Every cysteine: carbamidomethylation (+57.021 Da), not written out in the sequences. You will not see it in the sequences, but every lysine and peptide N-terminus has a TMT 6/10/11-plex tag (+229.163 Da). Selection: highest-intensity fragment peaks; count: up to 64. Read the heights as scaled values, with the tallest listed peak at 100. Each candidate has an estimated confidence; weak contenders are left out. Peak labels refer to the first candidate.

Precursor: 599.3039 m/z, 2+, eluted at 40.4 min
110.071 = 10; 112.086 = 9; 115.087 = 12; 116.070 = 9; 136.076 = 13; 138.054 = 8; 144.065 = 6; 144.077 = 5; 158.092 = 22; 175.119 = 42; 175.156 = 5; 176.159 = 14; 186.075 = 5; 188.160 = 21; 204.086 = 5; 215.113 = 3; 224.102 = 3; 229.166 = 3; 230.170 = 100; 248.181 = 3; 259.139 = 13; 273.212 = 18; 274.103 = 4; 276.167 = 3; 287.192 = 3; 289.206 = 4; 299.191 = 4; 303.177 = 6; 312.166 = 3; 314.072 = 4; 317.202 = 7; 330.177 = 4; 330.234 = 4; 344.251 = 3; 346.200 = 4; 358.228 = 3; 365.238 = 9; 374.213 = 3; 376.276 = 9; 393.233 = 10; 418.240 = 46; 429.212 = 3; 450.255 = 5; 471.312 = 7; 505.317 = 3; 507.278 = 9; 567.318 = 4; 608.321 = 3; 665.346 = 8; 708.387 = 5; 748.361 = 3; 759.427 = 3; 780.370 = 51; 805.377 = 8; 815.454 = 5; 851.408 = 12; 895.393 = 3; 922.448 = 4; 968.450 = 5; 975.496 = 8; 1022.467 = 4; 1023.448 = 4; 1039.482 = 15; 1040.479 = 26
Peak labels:
  175.119 y1 +R
  276.167 y2 +T
  418.240 y4 +AA
  748.361 y8
  805.377 y9 +G
  393.233 b1 +Y
  450.255 b2 +G
  507.278 b3 +G
  608.321 b4 +T
  665.346 b5 +G
  780.370 b6 +D
  851.408 b7 +A
  922.448 b8 +A
  158.092 y1-NH3
  259.139 y2-NH3
  330.177 y3-NH3
  365.238 a1
  274.103 TGD internal
  112.086 immonium R-NH3
  136.076 immonium Y
  230.170 intact tag
Rank 1: YGGTGDAATR
Est. probability: 0.99
PTMs: only the fixed ones
Elemental formula: C47[13C]4H81N14[15N]O18
Calculated mass: 1196.5989 Da
Matched intensity: 57%
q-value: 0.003
Organism: Homo sapiens
Neutral mass: 1196.593 Da
Termini: one end was not made by the enzyme

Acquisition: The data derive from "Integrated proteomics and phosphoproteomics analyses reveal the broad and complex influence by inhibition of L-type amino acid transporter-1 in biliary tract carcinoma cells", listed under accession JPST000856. Sample organism: Homo sapiens. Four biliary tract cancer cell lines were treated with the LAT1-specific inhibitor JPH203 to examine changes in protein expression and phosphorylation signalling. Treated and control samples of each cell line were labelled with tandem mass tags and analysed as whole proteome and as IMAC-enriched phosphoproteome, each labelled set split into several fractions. Experimental condition: strain: KKU-100; material: biliary tract cancer cells; extract: whole proteome. The proteins underwent trypsin digestion. Data were collected on Q Exactive.